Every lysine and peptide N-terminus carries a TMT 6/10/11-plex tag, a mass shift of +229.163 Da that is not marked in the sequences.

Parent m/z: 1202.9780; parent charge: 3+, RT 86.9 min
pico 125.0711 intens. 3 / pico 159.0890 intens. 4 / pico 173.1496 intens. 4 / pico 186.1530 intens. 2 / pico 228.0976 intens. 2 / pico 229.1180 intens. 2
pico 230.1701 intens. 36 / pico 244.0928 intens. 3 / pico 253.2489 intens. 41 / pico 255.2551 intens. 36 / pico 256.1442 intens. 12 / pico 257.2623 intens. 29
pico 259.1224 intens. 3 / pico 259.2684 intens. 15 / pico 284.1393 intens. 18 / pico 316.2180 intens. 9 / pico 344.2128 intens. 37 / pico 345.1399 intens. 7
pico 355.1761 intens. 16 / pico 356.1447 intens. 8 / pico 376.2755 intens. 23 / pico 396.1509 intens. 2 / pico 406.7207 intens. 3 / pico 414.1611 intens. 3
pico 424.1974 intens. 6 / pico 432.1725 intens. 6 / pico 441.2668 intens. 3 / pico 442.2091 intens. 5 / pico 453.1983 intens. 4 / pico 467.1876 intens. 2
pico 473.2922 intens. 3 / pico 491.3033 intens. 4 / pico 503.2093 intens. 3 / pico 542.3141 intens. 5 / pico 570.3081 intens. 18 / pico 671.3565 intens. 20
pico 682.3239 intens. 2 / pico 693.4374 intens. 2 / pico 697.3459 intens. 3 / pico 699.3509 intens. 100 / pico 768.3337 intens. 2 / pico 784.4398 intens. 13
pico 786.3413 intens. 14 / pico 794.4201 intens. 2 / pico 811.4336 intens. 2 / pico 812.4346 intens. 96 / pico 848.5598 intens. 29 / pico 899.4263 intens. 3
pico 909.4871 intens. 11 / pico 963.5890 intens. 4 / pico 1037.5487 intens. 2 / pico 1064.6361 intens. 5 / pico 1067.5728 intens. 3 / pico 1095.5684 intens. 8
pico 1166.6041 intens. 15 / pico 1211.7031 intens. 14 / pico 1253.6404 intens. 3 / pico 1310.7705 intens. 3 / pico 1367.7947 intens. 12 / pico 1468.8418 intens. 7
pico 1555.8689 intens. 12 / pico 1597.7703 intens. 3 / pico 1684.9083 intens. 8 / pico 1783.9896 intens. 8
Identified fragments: imm W 159.09, int(DI) 229.12, cleaved tag 230.17, int(GAD) 244.09, int(PW-CO) 256.14, int(PW) 284.14, a(1) 316.22, b(1) 344.21, int(TGAD) 345.14, int(PWA) 355.18, int(PEE) 356.14, y(1) 376.28, b(2) 441.27, int(PWAS) 442.21, y(2)-H2O 473.29, y(2) 491.30, a(3) 542.31, b(3) 570.31, a(4) 671.36, b(4)-NH3 682.32, b(4) 699.35, a(5) 784.44, b(5)-H2O 794.42, b(5) 812.43, y(3) 848.56, b(6) 909.49, y(4) 963.59, y(5) 1064.64, a(7) 1067.57, b(7) 1095.57, b(8) 1166.60, y(6) 1211.70, b(9) 1253.64, y(7) 1310.77, y(8) 1367.79, y(9) 1468.84, y(10) 1555.87, b(13) 1597.77, y(11) 1684.91, y(12) 1783.99
Potential peptides:
1. NPEEIPWASTGADIIVESTGVFTDKDK, firm, 99%
Mods: only the fixed ones
Elemental formula: C153[13C]12H259N34[15N]3O52
Monoisotopic mass: 3605.9073 Da
Cleavages seen: 22 of 26
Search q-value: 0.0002
Measured neutral mass: 3605.912 Da

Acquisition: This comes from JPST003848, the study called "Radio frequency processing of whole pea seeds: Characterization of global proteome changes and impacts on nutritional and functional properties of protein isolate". The material is from Lathyrus oleraceus subsp. oleraceus. Experimental condition: material: seed protein isolate. Enzymatic digestion was performed using trypsin. Source instrument: Q Exactive.